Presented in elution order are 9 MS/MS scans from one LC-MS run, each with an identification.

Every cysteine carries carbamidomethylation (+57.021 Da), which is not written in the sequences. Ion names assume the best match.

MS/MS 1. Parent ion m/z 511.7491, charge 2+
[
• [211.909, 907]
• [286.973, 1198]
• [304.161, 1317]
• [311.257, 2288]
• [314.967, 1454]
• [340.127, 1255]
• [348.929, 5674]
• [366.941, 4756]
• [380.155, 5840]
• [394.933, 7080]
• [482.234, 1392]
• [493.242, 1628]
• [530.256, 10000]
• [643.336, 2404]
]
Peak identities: 304.161 y2 +ER; 530.256 y4 +PE; 643.336 y5 +I; 380.155 b3 +(+42.01)-AEH; 493.242 b4 +I
Sequence: (+42.01)-AEHIPEER (prob. 0.90)
Formula: C43H67N13O16 | Precursor error: +0.8 ppm | Precursor neutral mass: 1021.484 Da | Stretches of unproven order: A1-H3, P5-E6, E7-R8

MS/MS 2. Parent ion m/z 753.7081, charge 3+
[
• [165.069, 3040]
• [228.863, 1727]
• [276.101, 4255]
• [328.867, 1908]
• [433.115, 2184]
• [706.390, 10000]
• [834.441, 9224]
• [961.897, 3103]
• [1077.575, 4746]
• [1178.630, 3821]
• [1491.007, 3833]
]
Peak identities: 706.390 y6; 834.441 y7 +Q; 1077.575 y10 +SGV; 1178.630 y11 +T; 276.101 b2 +M(+15.99)Q
Sequence: M(+15.99)QTSKPGSFTTSGVQAFNQVK (prob. 0.90)
Formula: C97H155N27O33S | Precursor error: +1.0 ppm | Precursor neutral mass: 2258.102 Da | Stretches of unproven order: M1-Q2, T3-T10, S12-V14, A16-K21

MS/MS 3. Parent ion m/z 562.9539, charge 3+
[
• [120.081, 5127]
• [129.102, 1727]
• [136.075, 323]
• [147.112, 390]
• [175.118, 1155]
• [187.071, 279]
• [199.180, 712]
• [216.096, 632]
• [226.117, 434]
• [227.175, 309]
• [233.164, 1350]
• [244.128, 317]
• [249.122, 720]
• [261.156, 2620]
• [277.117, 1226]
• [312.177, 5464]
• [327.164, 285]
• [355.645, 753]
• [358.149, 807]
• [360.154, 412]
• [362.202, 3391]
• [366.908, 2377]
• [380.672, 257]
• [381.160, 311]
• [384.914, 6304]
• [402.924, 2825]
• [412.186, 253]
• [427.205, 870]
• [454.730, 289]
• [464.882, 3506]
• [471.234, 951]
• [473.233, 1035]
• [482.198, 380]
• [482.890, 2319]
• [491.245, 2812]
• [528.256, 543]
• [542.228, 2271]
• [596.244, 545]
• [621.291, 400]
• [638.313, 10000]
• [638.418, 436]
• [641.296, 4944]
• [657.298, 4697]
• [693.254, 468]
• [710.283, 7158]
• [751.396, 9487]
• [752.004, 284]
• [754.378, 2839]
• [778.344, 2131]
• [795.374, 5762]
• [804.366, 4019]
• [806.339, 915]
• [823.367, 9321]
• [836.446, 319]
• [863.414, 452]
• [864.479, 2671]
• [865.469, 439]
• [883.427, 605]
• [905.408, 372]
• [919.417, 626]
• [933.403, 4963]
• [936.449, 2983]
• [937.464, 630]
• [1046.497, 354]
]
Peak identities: 147.112 y1 +K; 261.156 y2 +N; 362.202 y3 +T; 491.245 y4 +E; 638.313 y5 +F; 751.396 y6 +I; 864.479 y7 +L; 216.096 b2 +SQ; 482.198 b4 +EH; 596.244 b5 +N; 710.283 b6 +N; 355.645 b6^2; 823.367 b7 +L; 412.186 b7^2; 936.449 b8 +L; 129.102 y1-H2O; 244.128 y2-NH3; 473.233 y4-H2O; 621.291 y5-NH3; 693.254 b6-NH3; 806.339 b7-NH3; 919.417 b8-NH3; 795.374 a7; 199.180 internal LL-CO; 227.175 internal LL; 249.122 internal FE-CO; 277.117 internal FE; 120.081 imm F
Sequence: SQEHNNLLIFETNK (prob. 0.99)
Formula: C73H115N21O25 | Precursor error: +1.5 ppm | Precursor neutral mass: 1685.840 Da | Stretches of unproven order: S1-Q2, E3-H4

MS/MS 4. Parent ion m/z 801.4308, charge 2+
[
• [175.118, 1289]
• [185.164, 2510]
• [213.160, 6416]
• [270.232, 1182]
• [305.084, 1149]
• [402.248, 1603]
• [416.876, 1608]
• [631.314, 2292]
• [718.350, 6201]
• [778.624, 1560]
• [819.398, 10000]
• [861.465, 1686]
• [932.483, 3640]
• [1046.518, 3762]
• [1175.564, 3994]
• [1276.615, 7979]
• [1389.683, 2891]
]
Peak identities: 175.118 y1 +R; 402.248 y3 +VQ; 631.314 y5 +ND; 718.350 y6 +S; 819.398 y7 +T; 932.483 y8 +L; 1046.518 y9 +N; 1175.564 y10 +E; 1276.615 y11 +T; 1389.683 y12 +L; 213.160 b2 +VL; 185.164 a2
Sequence: VLLTENLTSNDVQR (prob. 0.99)
Formula: C67H116N20O25 | Precursor error: +3.1 ppm | Precursor neutral mass: 1600.847 Da | Stretches of unproven order: V1-L2, N10-D11, V12-Q13

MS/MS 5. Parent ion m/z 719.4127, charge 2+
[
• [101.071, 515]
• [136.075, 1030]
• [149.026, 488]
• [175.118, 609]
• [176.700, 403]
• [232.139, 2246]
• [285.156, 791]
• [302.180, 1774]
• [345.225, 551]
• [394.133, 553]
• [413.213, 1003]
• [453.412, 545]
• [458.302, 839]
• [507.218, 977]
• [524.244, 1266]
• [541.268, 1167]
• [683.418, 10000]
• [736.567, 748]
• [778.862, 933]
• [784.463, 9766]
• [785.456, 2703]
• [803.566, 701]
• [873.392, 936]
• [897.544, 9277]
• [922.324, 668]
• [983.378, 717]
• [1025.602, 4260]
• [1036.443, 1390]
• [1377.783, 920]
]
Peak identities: 175.118 y1 +R; 232.139 y2 +G; 345.225 y3 +L; 458.302 y4 +L; 683.418 y6 +PQ; 784.463 y7 +T; 897.544 y8 +I; 1025.602 y9 +Q; 285.156 b3 +LGN; 413.213 b4 +Q; 541.268 b5 +Q; 524.244 b5-NH3; 101.071 imm Q
Sequence: LGNQQITPQLLGR (prob. 0.99)
Formula: C62H108N20O19 | Precursor error: +0.6 ppm | Precursor neutral mass: 1436.811 Da | Stretches of unproven order: L1-N3, P8-Q9

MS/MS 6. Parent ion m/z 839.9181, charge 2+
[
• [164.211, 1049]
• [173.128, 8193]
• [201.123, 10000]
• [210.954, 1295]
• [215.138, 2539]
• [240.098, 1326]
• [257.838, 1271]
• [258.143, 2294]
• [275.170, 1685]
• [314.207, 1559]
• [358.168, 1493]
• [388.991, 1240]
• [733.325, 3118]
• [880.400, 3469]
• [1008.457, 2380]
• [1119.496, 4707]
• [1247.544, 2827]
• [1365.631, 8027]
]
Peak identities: 275.170 y2 +QK; 733.325 y6; 880.400 y7 +F; 1008.457 y8 +Q; 1365.631 y11 +TQQ; 201.123 b2 +SI; 314.207 b3 +I; 258.143 y2-NH3; 1119.496 y9-NH3; 1247.544 y10-NH3; 173.128 a2; 215.138 internal IT; 358.168 internal TQQ
Sequence: SIITQQQFDDIDQK (prob. 0.90)
Formula: C72H115N19O27 | Precursor error: +0.4 ppm | Precursor neutral mass: 1677.822 Da | Stretches of unproven order: S1-I2, T4-Q6, D9-D12, Q13-K14

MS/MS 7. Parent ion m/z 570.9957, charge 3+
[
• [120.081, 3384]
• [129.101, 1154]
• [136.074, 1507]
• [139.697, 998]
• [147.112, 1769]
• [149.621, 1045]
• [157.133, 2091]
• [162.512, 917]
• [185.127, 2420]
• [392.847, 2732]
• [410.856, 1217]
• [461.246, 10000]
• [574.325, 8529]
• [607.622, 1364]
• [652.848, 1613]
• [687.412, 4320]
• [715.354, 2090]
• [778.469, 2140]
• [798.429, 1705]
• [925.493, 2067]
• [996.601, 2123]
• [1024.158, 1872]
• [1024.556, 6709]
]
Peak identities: 461.246 y4; 574.325 y5 +L; 687.412 y6 +I; 996.601 y9 +PIV; 185.127 b2 +AL; 715.354 b7; 925.493 b9 +PI; 1024.556 b10 +V; 157.133 a2
Sequence: ALESDKAPIVILATNR (prob. 0.90)
Formula: C75H131N21O24 | Precursor error: -1.4 ppm | Precursor neutral mass: 1709.965 Da | Stretches of unproven order: A1-L2, E3-A7, P8-I9, A13-R16

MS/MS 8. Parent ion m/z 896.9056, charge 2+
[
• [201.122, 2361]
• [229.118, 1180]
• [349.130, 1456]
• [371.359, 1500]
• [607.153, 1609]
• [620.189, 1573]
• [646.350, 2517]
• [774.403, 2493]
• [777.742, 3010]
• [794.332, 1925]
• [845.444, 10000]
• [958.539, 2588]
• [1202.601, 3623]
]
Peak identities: 646.350 y5; 774.403 y6 +Q; 845.444 y7 +A; 958.539 y8 +L; 1202.601 y10 +DE; 229.118 b2 +DI; 201.122 a2
Sequence: DIDSCDELAQTIQER (prob. 0.90)
Formula: C71H117N21O31S | Precursor error: +1.2 ppm | Precursor neutral mass: 1791.797 Da | Stretches of unproven order: D1-I2, D3-C5, D6-E7, T11-R15

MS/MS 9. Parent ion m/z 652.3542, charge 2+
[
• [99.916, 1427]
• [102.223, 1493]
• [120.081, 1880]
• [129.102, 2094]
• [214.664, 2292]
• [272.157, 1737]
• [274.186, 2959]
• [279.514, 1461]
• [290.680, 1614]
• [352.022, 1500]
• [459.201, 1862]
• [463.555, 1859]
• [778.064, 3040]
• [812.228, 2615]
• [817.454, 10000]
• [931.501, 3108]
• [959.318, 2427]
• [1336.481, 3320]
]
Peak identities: 274.186 y2 +VR; 817.454 y7; 931.501 y8 +N; 272.157 b3 +SAL; 120.081 imm F
Sequence: SALTNPAFLDVR (prob. 0.90)
Formula: C58H94N16O18 | Precursor error: +0.5 ppm | Precursor neutral mass: 1302.694 Da | Stretches of unproven order: S1-L3, P6-D10, V11-R12

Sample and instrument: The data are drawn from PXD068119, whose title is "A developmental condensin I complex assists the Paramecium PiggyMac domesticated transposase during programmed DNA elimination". The analysed material came from Paramecium tetraurelia. The sample was digested using trypsin. These spectra were measured on timsTOF Pro 2.